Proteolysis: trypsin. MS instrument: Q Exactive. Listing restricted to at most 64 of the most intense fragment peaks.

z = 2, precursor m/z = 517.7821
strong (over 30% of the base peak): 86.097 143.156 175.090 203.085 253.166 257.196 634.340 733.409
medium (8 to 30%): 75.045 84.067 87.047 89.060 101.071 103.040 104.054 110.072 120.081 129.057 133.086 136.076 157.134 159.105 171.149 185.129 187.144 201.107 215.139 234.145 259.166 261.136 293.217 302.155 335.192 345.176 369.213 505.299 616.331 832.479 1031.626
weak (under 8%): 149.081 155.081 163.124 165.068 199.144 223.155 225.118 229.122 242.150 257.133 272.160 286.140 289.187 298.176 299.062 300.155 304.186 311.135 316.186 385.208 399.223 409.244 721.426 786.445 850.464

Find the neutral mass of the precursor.
First m/z − 1.00728, then × 2: 1033.550 Da.

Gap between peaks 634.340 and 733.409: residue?
Taking the difference yields 99.069, in agreement with valine (V), residue mass 99.068.

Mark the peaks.
y2 +SK at 234.15, y3 +T at 335.19, y5 +GL at 505.30, y6 +E at 634.34, y7 +V at 733.41, y8 +V at 832.48, b2 +AM at 203.09, b3 +V at 302.16, y6-H2O at 616.33, a2 at 175.09, int. GLT at 272.16, int. VEG at 286.14, int. EGL at 300.16, int. VEGL at 399.22, immonium L/I at 86.10, immonium M at 104.05

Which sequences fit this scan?
1. AMVVEGLTSK (99%)
Further peaks fit a co-eluting peptide: LAEAQLYVK, charge 2, m/z 517.80; its peaks: b2 at 185.13, b4 at 385.21, y3 at 409.24, y6 at 721.43, y7 at 850.46